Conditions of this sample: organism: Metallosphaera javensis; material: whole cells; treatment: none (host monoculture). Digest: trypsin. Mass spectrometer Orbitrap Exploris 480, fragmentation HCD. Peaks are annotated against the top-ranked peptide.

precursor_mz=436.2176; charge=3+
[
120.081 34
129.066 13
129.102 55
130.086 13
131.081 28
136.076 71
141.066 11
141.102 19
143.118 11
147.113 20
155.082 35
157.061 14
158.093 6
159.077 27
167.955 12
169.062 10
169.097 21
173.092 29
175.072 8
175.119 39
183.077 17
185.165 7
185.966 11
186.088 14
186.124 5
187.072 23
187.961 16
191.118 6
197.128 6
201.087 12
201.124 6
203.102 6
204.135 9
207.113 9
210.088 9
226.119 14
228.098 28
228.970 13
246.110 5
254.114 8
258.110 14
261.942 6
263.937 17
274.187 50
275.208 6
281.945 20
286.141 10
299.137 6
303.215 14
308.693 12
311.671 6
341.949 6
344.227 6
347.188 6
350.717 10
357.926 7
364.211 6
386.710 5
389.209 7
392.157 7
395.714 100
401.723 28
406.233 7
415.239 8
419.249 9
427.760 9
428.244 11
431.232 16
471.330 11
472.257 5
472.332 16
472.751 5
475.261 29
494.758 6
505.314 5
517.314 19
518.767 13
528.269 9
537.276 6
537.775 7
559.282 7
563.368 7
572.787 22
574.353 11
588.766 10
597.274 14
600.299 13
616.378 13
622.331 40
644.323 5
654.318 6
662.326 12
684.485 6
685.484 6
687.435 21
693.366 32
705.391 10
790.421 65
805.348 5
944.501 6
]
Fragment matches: 147.113 is y1, 303.215 is y2, 475.261 is y4, 622.331 is y5, 311.671 is y5++, 693.366 is y6, 347.188 is y6++, 790.421 is y7, 395.714 is y7++, 431.232 is y8++, 201.087 is b2, 129.102 is y1-H2O, 130.086 is y1-NH3, 386.710 is y7-H2O++, 183.077 is b2-H2O, 254.114 is b3-H2O, 173.092 is a2, 228.098 is internal ASS-H2O, 246.110 is internal ASS, 120.081 is Imm-F
Shortlist:
* EAASSAPAFGDRK	firm, 99%
Molecular formula: C55H87N17O20; Cleavages seen: 8 of 12; Precursor neutral mass: 1305.631 Da